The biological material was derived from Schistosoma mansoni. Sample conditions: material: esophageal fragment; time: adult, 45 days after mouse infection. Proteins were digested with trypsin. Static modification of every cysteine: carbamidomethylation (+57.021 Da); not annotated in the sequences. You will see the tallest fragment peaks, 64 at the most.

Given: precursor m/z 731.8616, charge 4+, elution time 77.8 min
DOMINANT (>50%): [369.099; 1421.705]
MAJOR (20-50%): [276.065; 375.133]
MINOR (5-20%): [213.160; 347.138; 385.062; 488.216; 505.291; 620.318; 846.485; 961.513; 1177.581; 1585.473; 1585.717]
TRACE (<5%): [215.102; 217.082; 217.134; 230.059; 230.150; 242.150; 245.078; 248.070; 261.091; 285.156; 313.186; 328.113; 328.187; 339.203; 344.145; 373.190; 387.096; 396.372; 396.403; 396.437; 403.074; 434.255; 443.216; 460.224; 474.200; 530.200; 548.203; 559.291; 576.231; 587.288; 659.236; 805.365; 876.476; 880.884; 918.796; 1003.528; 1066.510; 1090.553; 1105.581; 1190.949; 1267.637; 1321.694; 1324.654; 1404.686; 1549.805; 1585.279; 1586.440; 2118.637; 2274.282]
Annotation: b2 at 213.16; internal-DV at 215.10; internal-DT at 217.08; internal-TK at 230.15; internal-IQ at 242.15; internal-ED at 245.08; internal-CD-CO at 248.07; internal-ME at 261.09; internal-CD at 276.07; internal-IQA at 313.19; internal-DVI at 328.19; b3 at 373.19; internal-VCD at 375.13; y3 at 434.26; a4 at 460.22; internal-VCDV at 474.20; b4 at 488.22; y4 at 505.29; a5 at 559.29; internal-PFSED at 576.23; b5 at 587.29; y5 at 620.32; y7 at 846.49; y8 at 961.51; y9 at 1090.55; y10 at 1177.58; y11 at 1324.65; y12-NH3 at 1404.69; y12 at 1421.71; y13 at 1549.81
Candidate: IVCDVIQAMEDTKPFSEDLLDAMKR (secure, 99%)
Modifications: only the fixed ones
Theoretical neutral mass: 2923.4130 Da
Error: +1.5 ppm
Intensity explained: 61%
Bond coverage: 14 of 24
Measured neutral mass: 2923.417 Da